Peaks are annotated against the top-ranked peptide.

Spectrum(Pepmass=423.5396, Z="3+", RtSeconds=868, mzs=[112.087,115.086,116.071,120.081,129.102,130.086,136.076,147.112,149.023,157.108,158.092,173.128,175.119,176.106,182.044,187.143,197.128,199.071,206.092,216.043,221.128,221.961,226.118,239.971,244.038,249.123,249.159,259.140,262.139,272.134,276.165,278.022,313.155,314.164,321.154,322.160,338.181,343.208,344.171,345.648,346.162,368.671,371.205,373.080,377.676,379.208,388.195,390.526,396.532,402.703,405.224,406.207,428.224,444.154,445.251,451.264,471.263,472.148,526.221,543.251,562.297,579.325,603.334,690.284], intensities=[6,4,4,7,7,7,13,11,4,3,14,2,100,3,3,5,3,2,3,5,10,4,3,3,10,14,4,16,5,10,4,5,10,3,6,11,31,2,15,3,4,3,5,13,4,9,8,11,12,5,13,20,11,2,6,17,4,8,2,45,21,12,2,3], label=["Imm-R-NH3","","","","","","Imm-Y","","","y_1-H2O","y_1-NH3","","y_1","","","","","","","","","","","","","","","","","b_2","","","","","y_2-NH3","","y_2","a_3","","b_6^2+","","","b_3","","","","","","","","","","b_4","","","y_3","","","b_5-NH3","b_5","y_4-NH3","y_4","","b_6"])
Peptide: RDVGDM(ox)QLYR 99%
Mods: oxidation on M6; Formula: C52H85N17O18S; Precursor error: -0.7 ppm; Explained intensity: 50%; Cleavages seen: 8 of 9; Neutral mass: 1267.597 Da

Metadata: The digest was prepared with trypsin. Spectra were recorded on Q Exactive using HCD fragmentation.